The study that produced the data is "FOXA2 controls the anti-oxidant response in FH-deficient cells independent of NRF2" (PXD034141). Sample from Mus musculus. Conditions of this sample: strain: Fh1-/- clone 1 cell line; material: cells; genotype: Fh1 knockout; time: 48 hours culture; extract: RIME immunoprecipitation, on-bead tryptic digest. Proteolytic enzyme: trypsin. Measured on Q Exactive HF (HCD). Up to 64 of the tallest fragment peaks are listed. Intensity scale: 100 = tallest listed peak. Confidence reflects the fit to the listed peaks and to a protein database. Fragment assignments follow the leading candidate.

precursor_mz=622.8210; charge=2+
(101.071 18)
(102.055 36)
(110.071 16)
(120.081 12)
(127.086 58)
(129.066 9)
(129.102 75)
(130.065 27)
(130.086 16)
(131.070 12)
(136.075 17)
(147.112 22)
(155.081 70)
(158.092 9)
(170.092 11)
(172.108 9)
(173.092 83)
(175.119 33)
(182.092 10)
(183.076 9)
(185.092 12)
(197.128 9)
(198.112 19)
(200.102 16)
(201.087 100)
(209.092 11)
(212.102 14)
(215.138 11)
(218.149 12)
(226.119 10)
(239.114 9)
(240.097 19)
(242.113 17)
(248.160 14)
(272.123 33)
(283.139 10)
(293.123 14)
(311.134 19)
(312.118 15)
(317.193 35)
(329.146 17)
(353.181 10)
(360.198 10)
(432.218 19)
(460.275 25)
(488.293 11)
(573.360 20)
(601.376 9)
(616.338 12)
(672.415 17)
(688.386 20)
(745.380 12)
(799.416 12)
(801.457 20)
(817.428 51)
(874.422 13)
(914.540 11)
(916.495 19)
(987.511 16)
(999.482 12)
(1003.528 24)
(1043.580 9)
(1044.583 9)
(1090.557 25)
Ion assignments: 102.06 = immonium E | 127.09 = a2+ | 129.10 = y1-H2O+ | 130.09 = y1-NH3+ | 147.11 = y1+ | 155.08 = b2+ | 218.15 = y2+ | 242.11 = b3+ | 272.12 = int. PSS | 311.13 = b4-H2O+ | 329.15 = b4+ | 460.28 = y3+ | 573.36 = y4+ | 688.39 = y5+ | 799.42 = y6-H2O+ | 817.43 = y6+ | 916.50 = y7+ | 1003.53 = y8+ | 1090.56 = y9+
Assignment: GPSSVEDIK[Glutaryl]AK (prob. 0.90)
Calculated monoisotopic mass: 1243.6296 Da
Intensity explained: 42%
Bond coverage: 9 of 10
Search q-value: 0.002
Protein's organism: Mus musculus
Order not fixed by the main ion series: G1-P2